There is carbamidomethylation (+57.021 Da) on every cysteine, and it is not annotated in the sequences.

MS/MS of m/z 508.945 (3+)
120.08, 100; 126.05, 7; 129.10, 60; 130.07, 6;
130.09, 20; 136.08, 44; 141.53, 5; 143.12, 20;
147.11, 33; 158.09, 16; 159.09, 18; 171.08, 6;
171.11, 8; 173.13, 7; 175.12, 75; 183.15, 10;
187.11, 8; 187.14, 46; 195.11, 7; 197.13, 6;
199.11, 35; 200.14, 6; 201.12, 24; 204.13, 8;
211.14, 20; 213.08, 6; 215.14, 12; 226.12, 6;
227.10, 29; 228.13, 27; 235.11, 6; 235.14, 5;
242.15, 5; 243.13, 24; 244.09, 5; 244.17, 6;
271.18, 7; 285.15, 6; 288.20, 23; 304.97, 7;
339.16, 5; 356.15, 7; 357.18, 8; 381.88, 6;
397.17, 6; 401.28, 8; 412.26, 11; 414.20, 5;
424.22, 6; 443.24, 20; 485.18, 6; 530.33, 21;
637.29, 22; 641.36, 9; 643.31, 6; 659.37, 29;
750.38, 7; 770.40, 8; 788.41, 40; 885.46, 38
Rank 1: LENLGIPEEELLR
Certainty: 0.99
Mods: none; Chemical formula: C67H113N17O23; Monoisotopic mass: 1523.8195 Da; Share of listed intensity explained: 35%; From protein: Protein Dr1 (Dr1, Q91WV0); Organism: Mus musculus
Labelled peaks:
120.08, 100 ?; 126.05, 7 ?; 129.10, 60 ?; 130.07, 6 ?;
130.09, 20 ?; 136.08, 44 ?; 141.53, 5 ?; 143.12, 20 ?;
147.11, 33 ?; 158.09, 16 y1-NH3+; 159.09, 18 ?; 171.08, 6 ?;
171.11, 8 ?; 173.13, 7 ?; 175.12, 75 y1+; 183.15, 10 ?;
187.11, 8 ?; 187.14, 46 ?; 195.11, 7 ?; 197.13, 6 ?;
199.11, 35 ?; 200.14, 6 ?; 201.12, 24 ?; 204.13, 8 ?;
211.14, 20 ?; 213.08, 6 ?; 215.14, 12 a2+; 226.12, 6 ?;
227.10, 29 ?; 228.13, 27 ?; 235.11, 6 ?; 235.14, 5 ?;
242.15, 5 ?; 243.13, 24 b2+; 244.09, 5 ?; 244.17, 6 ?;
271.18, 7 y2-NH3+; 285.15, 6 int(NLG); 288.20, 23 y2+; 304.97, 7 ?;
339.16, 5 b3-H2O+; 356.15, 7 ?; 357.18, 8 b3+; 381.88, 6 ?;
397.17, 6 ?; 401.28, 8 y3+; 412.26, 11 ?; 414.20, 5 int(ENLG);
424.22, 6 ?; 443.24, 20 y7++; 485.18, 6 int(PEEE); 530.33, 21 y4+;
637.29, 22 ?; 641.36, 9 y5-H2O+; 643.31, 6 ?; 659.37, 29 y5+;
750.38, 7 ?; 770.40, 8 y6-H2O+; 788.41, 40 y6+; 885.46, 38 y7+

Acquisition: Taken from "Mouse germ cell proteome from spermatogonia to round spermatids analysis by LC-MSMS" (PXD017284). The sample derives from Mus musculus. Conditions of this sample: material: male germ cells; fraction: fraction 1. Protease for the digest: trypsin. Instrument used: Q Exactive HF. Fragmentation used: HCD.